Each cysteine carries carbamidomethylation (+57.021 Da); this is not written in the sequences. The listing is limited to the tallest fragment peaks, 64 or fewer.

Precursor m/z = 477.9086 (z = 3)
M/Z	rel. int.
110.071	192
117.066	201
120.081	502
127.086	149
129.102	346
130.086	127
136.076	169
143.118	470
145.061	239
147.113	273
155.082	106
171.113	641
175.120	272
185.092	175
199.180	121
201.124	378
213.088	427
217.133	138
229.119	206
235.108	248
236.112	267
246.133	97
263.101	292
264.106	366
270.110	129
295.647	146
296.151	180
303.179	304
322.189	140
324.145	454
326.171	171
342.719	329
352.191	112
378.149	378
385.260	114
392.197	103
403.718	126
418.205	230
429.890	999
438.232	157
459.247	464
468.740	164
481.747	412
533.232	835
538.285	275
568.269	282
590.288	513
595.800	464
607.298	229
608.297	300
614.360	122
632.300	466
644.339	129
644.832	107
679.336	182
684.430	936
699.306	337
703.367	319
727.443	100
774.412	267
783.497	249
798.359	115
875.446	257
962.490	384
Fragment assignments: [(110.071, "H immonium"), (117.066, "a2"), (120.081, "F immonium"), (145.061, "b2"), (175.120, "y1"), (270.110, "internal GPD"), (295.647, "y4^2"), (322.189, "y2"), (326.171, "internal PDL"), (352.191, "y5^2"), (429.890, "y11^3"), (438.232, "y7^2"), (459.247, "y3"), (481.747, "y8^2"), (538.285, "y9^2"), (590.288, "y4"), (595.800, "y10^2"), (644.339, "y11^2"), (703.367, "y5"), (774.412, "y6"), (875.446, "y7"), (962.490, "y8")]
Peptide call: SGPDLSTALMHFR (confidence 99%)
Mods: none
Formula: C62H98N18O19S
Mass error: +4.4 ppm
Share of listed intensity explained: 37%
Bonds covered: 11 of 12
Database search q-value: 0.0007
Peptide ends: one end was not made by the enzyme

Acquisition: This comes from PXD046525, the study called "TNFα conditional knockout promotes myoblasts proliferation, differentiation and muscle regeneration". The sample material stems from Mus musculus. Conditions of this sample: material: primary myoblasts; genotype: floxed control (Tnf flox); time: 2 days differentiation; extract: nuclear protein fraction. Proteolytic enzyme: trypsin. MS instrument: Orbitrap Exploris 480 | fragmentation: HCD.